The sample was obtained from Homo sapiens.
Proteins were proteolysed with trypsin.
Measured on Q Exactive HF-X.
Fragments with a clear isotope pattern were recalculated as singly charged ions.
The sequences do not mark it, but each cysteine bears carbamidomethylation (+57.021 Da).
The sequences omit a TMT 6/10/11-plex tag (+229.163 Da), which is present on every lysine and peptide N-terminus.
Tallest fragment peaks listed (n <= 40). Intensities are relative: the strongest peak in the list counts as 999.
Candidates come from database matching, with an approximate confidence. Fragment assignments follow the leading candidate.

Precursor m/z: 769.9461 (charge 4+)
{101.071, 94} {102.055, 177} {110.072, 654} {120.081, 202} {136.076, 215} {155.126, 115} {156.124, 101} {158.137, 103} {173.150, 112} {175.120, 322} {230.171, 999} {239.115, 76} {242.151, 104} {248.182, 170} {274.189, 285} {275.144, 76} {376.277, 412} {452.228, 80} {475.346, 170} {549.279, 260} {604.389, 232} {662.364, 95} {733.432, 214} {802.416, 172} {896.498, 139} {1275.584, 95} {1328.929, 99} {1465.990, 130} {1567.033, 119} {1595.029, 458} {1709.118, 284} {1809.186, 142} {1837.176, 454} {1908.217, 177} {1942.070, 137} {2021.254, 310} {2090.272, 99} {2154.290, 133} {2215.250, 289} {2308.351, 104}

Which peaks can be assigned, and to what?
376.277,y1
475.346,y2
604.389,y3
733.432,y4
896.498,y5
1328.929,b6
1465.990,b7
1595.029,b8
2021.254,b12
1567.033,a8
101.071,Q immonium
102.055,E immonium
110.072,H immonium
136.076,Y immonium
230.171,cleaved tag

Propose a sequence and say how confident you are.
KLTGIKHELQANCYEEVK [0.99]

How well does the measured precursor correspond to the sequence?
Computed m/z 769.9463, giving -0.3 ppm error.

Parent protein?
Cofilin-1 (CFL1, P23528), residues 127 to 144.

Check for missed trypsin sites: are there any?
The number of missed sites is 2: after K1 and K6.